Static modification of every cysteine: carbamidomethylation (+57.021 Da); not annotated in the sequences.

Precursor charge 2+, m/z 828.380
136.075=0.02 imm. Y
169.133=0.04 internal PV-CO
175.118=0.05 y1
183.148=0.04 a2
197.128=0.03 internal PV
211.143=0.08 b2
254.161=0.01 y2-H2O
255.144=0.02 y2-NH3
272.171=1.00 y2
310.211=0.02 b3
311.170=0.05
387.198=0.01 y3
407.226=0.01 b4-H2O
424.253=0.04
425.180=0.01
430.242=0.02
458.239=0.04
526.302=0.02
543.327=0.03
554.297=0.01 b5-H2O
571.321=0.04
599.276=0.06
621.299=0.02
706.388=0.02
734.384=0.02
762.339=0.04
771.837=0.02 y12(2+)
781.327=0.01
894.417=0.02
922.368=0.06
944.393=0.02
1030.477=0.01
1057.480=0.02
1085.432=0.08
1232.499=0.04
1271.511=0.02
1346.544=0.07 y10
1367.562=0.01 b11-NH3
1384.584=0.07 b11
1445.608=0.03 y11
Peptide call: LPVDFYCYPNDPR 0.99
Modified residues: only the fixed ones
Molecular formula: C76H106N18O22S
Matched intensity: 69%
Bond coverage: 6 of 12

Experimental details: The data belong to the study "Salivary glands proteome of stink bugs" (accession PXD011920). Conditions of this sample: material: salivary glands (mature females); extract: soluble protein, trypsin digest. Protein digestion was performed with trypsin. Measured on Q Exactive Plus.